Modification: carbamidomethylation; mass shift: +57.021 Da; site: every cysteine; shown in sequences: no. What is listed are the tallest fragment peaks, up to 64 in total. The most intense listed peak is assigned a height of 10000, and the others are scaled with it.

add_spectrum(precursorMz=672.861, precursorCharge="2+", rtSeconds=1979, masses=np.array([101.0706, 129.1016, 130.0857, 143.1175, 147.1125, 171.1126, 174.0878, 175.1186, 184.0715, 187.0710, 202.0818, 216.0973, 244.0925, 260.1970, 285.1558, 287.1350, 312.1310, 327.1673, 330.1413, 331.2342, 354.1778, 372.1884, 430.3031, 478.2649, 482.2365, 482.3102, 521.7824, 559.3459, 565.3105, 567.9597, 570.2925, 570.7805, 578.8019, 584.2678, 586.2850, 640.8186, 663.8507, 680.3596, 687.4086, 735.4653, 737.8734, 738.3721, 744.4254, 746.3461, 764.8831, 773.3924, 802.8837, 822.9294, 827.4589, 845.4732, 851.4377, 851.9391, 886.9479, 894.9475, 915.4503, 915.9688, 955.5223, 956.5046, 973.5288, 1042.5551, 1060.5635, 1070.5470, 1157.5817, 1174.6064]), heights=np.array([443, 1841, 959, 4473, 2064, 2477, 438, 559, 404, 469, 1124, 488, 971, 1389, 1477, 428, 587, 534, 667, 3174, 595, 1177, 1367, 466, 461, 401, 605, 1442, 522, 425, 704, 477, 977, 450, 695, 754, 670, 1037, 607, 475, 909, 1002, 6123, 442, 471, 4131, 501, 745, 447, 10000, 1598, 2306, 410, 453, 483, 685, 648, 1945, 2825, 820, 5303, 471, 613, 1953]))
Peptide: GLNSQTGQEVALK (confidence 99%)
PTMs: none | Calculated mass: 1343.7045 Da | Matched intensity: 73% | Cleavages seen: 11 of 12 | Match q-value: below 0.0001 | Organism: Toxoplasma gondii | Order not fixed by the main ion series: G1-L2
Peak assignments:
ion	m/z
imm(Q)	101.0706
y1-H2O+	129.1016
y1-NH3+	130.0857
a2+	143.1175
y1+	147.1125
b2+	171.1126
internal NS-CO	174.0878
internal NS-H2O	184.0715
internal NS	202.0818
internal SQ	216.0973
y2+	260.1970
b3+	285.1558
internal QTG	287.1350
internal NSQ-H2O	312.1310
internal NSQ	330.1413
y3+	331.2342
b4-H2O+	354.1778
b4+	372.1884
y4+	430.3031
y9-H2O++	478.2649
b5-H2O+	482.2365
y10-H2O++	521.7824
y5+	559.3459
y11-H2O++	578.8019
b6-NH3+	584.2678
parent-H2O++	663.8507
y6+	687.4086
y7+	744.4254
y8-H2O+	827.4589
y8+	845.4732
y9-H2O+	955.5223
y9-NH3+	956.5046
y9+	973.5288
y10-H2O+	1042.5551
y10+	1060.5635
y11-NH3+	1157.5817
y11+	1174.6064

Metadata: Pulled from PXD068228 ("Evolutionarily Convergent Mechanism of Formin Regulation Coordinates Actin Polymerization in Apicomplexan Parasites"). Origin (species): Toxoplasma gondii ME49. Experimental condition: strain: ME49; extract: in-gel tryptic digest. Digestion: trypsin. Tandem mass spectra were obtained on Orbitrap Eclipse.